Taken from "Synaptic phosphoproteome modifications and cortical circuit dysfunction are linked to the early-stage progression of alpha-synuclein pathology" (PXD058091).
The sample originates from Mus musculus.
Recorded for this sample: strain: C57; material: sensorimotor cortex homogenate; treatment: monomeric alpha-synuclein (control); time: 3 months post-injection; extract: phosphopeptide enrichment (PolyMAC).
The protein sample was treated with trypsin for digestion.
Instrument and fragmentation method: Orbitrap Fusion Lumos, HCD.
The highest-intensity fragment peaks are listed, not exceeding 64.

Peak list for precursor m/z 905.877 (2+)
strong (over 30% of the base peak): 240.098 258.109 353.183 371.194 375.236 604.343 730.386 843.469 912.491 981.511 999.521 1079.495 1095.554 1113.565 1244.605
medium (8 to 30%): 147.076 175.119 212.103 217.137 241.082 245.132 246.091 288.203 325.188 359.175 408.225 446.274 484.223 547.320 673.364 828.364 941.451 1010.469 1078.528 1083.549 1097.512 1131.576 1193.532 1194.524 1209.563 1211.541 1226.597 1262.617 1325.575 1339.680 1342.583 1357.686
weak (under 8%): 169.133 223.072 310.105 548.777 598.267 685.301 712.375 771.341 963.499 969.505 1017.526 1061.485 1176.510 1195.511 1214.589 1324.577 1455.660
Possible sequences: {"EQLMNSS(+79.97)LGS(+79.97)GTASLR": 0.90, "EQLMNS(+79.97)SLGS(+79.97)GTASLR": 0.05}
The doubt is over which residue is modified.
Bonds covered: 11 of 15; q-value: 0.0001; Species: Mus musculus; Stretches of unproven order: E1-Q2, M4-S7
What each peak is, taking the likeliest candidate: y(8)-H3PO4 730.386, b(3)-H2O 353.183, b(2) 258.109, b(2)-H2O 240.098, b(3) 371.194, y(6) 604.343, y(3) 375.236, y(9)-H3PO4 843.469, y(1) 175.119, y(10)-H3PO4 1010.469, y(4) 446.274, y(12)-H3PO4 1211.541, y(2) 288.203, y(7)-H3PO4 673.364, b(2)-NH3 241.082, y(13)-H3PO4 1342.583, int MN 246.091, int LMN 359.175, int LM-CO 217.137, int LM 245.132, b(4)-H2O 484.223, y(5) 547.320, y(9) 941.451, y(8) 828.364, b(6)-H2O 685.301, b(5)-H2O 598.267, y(7) 771.341, y(14)-H3PO4 1455.660